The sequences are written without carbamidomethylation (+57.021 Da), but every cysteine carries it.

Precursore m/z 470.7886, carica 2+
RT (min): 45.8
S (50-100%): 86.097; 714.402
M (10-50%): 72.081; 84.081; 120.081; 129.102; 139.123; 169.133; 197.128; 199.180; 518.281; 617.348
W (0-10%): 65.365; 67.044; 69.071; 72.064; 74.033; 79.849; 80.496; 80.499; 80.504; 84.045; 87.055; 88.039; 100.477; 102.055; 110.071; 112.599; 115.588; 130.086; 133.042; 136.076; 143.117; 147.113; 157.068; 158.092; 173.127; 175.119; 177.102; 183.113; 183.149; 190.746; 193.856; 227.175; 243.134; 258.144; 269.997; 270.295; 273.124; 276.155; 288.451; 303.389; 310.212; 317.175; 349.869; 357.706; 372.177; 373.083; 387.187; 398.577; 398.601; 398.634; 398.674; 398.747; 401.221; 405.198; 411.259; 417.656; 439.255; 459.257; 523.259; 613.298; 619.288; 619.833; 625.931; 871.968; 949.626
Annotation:
mz,ion
147.113,y1
276.155,y2
405.198,y3
518.281,y4
617.348,y5
714.402,y6
357.706,y6++
227.175,b2
129.102,y1-H2O
130.086,y1-NH3
258.144,y2-H2O
387.187,y3-H2O
199.180,a2
169.133,internal-PV-CO
197.128,internal-PV
243.134,internal-LE
310.212,internal-LPV
372.177,internal-LEE
439.255,internal-PVLE
72.081,imm V
84.045,imm E-H2O
84.081,imm K-NH3
86.097,imm L/I
102.055,imm E
Ranking: {"ILPVLEEK": 0.99}
PTMs: none
Explained intensity: 69%
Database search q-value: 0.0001
Organism: Schistosoma mansoni
Order not shown by the fragments: none

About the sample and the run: Taxon: Schistosoma mansoni. The sample: material: esophageal fragment of adult worm; time: adult, 45 days after mouse infection. The protease used was trypsin. Analysis was carried out on Q Exactive HF.